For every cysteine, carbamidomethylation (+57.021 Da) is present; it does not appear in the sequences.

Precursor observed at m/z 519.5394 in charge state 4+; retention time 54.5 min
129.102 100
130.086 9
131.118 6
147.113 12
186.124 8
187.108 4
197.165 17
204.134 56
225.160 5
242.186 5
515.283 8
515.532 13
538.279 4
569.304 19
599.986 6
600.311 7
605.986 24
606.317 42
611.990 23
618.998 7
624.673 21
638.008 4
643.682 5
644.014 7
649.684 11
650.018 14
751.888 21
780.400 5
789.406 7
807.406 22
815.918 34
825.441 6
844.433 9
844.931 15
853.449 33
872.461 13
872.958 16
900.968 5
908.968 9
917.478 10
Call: KIQGSGANERFRLLVSDGK [0.90]
Molecular formula: C89H151N29O28
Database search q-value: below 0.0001
From protein: Replication protein A subunit (LOC113498438, A0A7E5W1Q7)
Residues: 31-49
Annotated peaks:
129.102  y1-H2O
204.134  y2
853.449  y16^2
611.990  y17^3
624.673  b17^3
569.304  y16^3
844.931  y16-NH3^2
650.018  y18^3 iso1
515.532  prec-NH3^4 iso1
147.113  y1
649.684  y18^3
917.478  y17^2
130.086  y1-NH3
908.968  y17-NH3^2
186.124  y2-H2O
515.283  prec-NH3^4
644.014  b18^3 iso1
225.160  b2-NH3
242.186  b2
643.682  b18^3
187.108  y2-NH3

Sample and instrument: Taxon: Trichoplusia ni. For digestion, trypsin was used. Fragmentation by HCD; spectra measured on Orbitrap Exploris 480.